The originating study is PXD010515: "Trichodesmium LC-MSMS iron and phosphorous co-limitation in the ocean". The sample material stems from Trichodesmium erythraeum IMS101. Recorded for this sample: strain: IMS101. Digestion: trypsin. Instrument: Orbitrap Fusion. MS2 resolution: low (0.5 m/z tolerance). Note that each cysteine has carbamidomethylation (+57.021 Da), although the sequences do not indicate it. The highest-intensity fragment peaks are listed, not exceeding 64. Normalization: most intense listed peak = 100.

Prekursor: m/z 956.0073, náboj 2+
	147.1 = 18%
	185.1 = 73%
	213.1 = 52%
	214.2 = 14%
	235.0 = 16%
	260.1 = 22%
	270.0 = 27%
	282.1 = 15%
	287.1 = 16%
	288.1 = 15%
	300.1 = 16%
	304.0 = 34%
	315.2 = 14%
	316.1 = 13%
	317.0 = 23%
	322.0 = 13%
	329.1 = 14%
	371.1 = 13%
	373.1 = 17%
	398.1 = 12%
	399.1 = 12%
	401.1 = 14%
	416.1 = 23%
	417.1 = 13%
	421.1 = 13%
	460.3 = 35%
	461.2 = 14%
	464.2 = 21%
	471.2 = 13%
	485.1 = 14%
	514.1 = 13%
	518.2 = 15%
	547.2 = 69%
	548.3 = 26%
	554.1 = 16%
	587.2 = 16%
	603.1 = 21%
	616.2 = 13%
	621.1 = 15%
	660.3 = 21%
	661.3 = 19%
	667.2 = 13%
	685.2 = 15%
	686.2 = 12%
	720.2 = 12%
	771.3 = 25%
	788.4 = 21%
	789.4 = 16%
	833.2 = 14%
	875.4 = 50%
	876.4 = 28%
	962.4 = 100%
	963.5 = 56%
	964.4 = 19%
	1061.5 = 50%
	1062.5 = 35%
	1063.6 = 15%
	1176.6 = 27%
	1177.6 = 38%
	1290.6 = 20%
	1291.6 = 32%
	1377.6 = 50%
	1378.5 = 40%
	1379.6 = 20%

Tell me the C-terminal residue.
Lysine, K.

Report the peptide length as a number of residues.
Its length is 18 residues.

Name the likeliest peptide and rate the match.
* VLSSFSNDVSSQLSSLLK (prob. 0.99)

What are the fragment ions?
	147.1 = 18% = y1
	185.1 = 73% = a2
	213.1 = 52% = b2
	214.2 = 14% = unknown
	235.0 = 16% = unknown
	260.1 = 22% = y2
	270.0 = 27% = unknown
	282.1 = 15% = b3-H2O
	287.1 = 16% = unknown
	288.1 = 15% = unknown
	300.1 = 16% = b3
	304.0 = 34% = unknown
	315.2 = 14% = unknown
	316.1 = 13% = unknown
	317.0 = 23% = unknown
	322.0 = 13% = unknown
	329.1 = 14% = unknown
	371.1 = 13% = unknown
	373.1 = 17% = y3
	398.1 = 12% = unknown
	399.1 = 12% = unknown
	401.1 = 14% = unknown
	416.1 = 23% = unknown
	417.1 = 13% = unknown
	421.1 = 13% = unknown
	460.3 = 35% = y4
	461.2 = 14% = y4+i
	464.2 = 21% = unknown
	471.2 = 13% = unknown
	485.1 = 14% = unknown
	514.1 = 13% = unknown
	518.2 = 15% = unknown
	547.2 = 69% = y5
	548.3 = 26% = y5+i
	554.1 = 16% = unknown
	587.2 = 16% = unknown
	603.1 = 21% = b6-H2O
	616.2 = 13% = unknown
	621.1 = 15% = unknown
	660.3 = 21% = y6
	661.3 = 19% = unknown
	667.2 = 13% = unknown
	685.2 = 15% = unknown
	686.2 = 12% = unknown
	720.2 = 12% = unknown
	771.3 = 25% = y7-NH3
	788.4 = 21% = y7
	789.4 = 16% = unknown
	833.2 = 14% = b8-NH3
	875.4 = 50% = y8
	876.4 = 28% = y8+i
	962.4 = 100% = y9
	963.5 = 56% = y9+i
	964.4 = 19% = unknown
	1061.5 = 50% = y10
	1062.5 = 35% = y10+i
	1063.6 = 15% = unknown
	1176.6 = 27% = y11
	1177.6 = 38% = unknown
	1290.6 = 20% = y12
	1291.6 = 32% = unknown
	1377.6 = 50% = y13
	1378.5 = 40% = y13+i
	1379.6 = 20% = unknown

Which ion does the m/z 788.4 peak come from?
m/z 788.4 is identified as y7, representing the last 7 residues (QLSSLLK), charge 1+.

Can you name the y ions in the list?
y1, y2, y3, y4, y5, y6, y7, y8, y9, y10, y11, y12 and y13.